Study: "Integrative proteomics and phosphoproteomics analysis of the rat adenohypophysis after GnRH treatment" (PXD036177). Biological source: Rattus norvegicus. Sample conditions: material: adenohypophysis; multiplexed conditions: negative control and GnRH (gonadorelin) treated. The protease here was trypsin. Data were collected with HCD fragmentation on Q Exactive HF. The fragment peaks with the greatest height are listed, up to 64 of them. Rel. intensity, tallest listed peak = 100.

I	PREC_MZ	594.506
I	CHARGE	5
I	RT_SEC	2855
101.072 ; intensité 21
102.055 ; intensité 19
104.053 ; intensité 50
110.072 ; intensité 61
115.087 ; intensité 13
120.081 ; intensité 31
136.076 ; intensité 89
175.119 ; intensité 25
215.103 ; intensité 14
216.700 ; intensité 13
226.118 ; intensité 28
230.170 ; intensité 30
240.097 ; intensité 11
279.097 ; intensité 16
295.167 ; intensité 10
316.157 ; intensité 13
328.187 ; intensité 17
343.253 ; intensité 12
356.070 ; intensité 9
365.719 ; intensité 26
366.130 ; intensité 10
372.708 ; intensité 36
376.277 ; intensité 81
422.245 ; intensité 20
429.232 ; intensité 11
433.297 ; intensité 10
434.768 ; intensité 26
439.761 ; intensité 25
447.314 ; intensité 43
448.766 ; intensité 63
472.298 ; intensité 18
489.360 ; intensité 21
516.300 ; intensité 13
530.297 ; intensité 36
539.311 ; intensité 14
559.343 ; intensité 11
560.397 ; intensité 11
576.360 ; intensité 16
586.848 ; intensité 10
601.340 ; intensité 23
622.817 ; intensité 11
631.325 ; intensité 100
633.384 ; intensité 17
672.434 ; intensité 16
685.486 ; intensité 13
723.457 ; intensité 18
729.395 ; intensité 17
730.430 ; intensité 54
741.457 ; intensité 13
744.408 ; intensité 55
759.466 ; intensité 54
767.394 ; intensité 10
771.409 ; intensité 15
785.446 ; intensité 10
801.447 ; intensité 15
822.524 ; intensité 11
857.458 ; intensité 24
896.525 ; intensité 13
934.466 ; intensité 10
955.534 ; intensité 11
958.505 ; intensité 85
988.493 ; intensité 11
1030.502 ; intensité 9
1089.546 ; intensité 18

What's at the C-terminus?
It is lysine (K).

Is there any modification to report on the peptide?
Yes. The peptide carries the following: a TMT 6/10/11-plex tag on the N-terminus and a TMT 6/10/11-plex tag on K22.

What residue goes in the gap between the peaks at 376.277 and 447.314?
Between the peaks lies a gap of 71.037, matching alanine (A), for which the residue mass is 71.037.

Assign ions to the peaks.
376.28 → y1
447.31 → y2
576.36 → y3
633.38 → y4
730.43 → y5
365.72 → y5++
955.53 → y7
472.30 → b2
601.34 → b3
729.40 → b4
857.46 → b5
988.49 → b6
101.07 → Imm-Q
102.06 → Imm-E
104.05 → Imm-M
230.17 → tag ion

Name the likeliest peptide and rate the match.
{"(tmt)-ELEQQMQQILDDPSEPQPGEAK(tmt)": "firm, 99%"}

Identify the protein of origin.
Carnitine O-palmitoyltransferase 1, liver isoform (Cpt1a, P32198), residues 358 to 379.

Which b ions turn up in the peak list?
b2, b3, b4, b5 and b6.

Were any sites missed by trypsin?
Count: 0.

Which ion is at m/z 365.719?
The ion observed at m/z 365.719 is y5++. It represents the last 5 residues (PGEAK), charge 2+.